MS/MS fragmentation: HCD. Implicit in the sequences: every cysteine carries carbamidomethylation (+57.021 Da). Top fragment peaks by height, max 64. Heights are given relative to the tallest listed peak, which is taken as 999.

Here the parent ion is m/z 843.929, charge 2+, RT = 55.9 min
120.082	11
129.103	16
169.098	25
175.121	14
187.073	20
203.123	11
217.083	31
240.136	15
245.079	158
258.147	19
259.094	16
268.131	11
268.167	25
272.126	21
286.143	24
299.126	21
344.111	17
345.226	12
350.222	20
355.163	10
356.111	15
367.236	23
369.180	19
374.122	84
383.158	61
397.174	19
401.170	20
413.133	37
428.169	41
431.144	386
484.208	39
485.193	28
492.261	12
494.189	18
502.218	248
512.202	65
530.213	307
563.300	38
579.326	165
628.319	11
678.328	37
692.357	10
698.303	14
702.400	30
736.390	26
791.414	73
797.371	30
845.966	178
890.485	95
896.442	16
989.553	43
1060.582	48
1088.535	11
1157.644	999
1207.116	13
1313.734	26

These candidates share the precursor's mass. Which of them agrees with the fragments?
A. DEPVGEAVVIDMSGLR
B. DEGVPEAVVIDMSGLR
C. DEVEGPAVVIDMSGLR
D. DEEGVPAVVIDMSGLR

D = DEEGVPAVVIDMSGLR.

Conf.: 0.99
Peak identities: [(175.121, "y1"), (345.226, "y3"), (563.300, "y5"), (678.328, "y6"), (791.414, "y7"), (890.485, "y8"), (989.553, "y9"), (1060.582, "y10"), (1157.644, "y11"), (579.326, "y11^2"), (1313.734, "y13"), (245.079, "b2"), (374.122, "b3"), (431.144, "b4"), (530.213, "b5"), (698.303, "b7"), (797.371, "b8"), (896.442, "b9"), (356.111, "b3-H2O"), (413.133, "b4-H2O"), (512.202, "b5-H2O"), (217.083, "a2"), (502.218, "a5"), (169.098, "PA internal"), (187.073, "EG internal"), (240.136, "SGL-H2O internal"), (258.147, "SGL internal"), (259.094, "EE internal"), (268.131, "EGV-H2O internal"), (268.167, "VPA internal"), (286.143, "EGV internal"), (367.236, "VPAV internal")]